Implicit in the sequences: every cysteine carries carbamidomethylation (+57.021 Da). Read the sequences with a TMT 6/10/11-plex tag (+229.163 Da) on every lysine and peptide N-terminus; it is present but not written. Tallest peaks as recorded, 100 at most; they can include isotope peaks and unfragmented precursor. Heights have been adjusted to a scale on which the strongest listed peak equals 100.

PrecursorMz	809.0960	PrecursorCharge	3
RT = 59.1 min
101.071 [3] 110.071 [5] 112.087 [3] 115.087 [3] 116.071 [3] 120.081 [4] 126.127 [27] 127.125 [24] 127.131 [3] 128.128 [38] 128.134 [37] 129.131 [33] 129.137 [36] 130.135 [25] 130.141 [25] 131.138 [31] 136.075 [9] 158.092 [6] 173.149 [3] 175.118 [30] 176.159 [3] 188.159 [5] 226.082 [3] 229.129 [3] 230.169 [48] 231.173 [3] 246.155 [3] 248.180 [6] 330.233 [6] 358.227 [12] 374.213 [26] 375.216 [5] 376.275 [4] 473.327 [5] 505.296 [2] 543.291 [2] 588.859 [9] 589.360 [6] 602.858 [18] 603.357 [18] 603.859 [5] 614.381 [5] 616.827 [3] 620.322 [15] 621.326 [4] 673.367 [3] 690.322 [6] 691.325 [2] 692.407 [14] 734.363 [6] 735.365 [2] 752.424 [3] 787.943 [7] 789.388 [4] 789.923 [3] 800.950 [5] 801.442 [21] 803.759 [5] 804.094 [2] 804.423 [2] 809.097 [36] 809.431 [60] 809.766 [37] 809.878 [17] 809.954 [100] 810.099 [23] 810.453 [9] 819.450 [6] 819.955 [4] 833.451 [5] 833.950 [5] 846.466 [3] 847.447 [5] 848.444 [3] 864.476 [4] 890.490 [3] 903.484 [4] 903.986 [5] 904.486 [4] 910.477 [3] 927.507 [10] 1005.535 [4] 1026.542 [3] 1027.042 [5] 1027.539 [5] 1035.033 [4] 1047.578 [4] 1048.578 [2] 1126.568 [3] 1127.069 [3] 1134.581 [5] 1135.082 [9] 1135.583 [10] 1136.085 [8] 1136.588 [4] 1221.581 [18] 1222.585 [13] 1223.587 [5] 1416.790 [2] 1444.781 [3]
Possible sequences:
1. QFDNLKPSGGYITGDQAR - 99%
PTMs: only the fixed ones; Calculated mass: 2424.2803 Da; Matched intensity: 69%; Bond coverage: 10 of 17; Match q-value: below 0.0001; Protein match: Intersectin-2 (Itsn2, Q9Z0R6); Neutral mass: 2424.266 Da
Annotation: y1 = 175.118; y2 = 246.155; y3 = 374.213; y12 = 1221.581; y13(2+) = 789.923; y14(2+) = 846.466; y15(2+) = 903.484; b1 = 358.227; b2 = 505.296; b3 = 620.322; b4 = 734.363; b5 = 847.447; b6(2+) = 602.858; b11(2+) = 833.451; b15(2+) = 1026.542; y1-17 = 158.092; y2-17 = 229.129; a1 = 330.233; a5 = 819.450; precursor(3+) = 809.097; imm. Q = 101.071; imm. R-17 = 112.087; imm. F = 120.081; imm. Y = 136.075; tag ion = 230.169; reporter = 126.127; reporter = 127.125; reporter = 127.131; reporter = 128.128; reporter = 128.134; reporter = 129.131; reporter = 129.137; reporter = 130.135; reporter = 130.141; reporter = 131.138; tag ion 13C = 231.173; y3 13C = 375.216; b6(2+) 13C = 603.357; b6(2+) 13C2 = 603.859; b3 13C = 621.326; b4 13C = 735.365; precursor(3+) 13C = 809.431; precursor(3+) 13C2 = 809.766; precursor(3+) 13C3 = 810.099; b11(2+) 13C = 833.950; b5 13C = 848.444; y15(2+) 13C = 903.986; y15(2+) 13C2 = 904.486; b15(2+) 13C = 1027.042; b15(2+) 13C2 = 1027.539; y12 13C = 1222.585; y12 13C2 = 1223.587

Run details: Origin (species): Mus musculus. Sample details: material: CD4+ T cell blasts; extract: streptavidin affinity purification; mixed: p110δ-AviTag vs control pull-down, unstimulated vs TCR-stimulated. The sample was digested using trypsin. Note that the data were acquired on Q Exactive Plus with HCD fragmentation.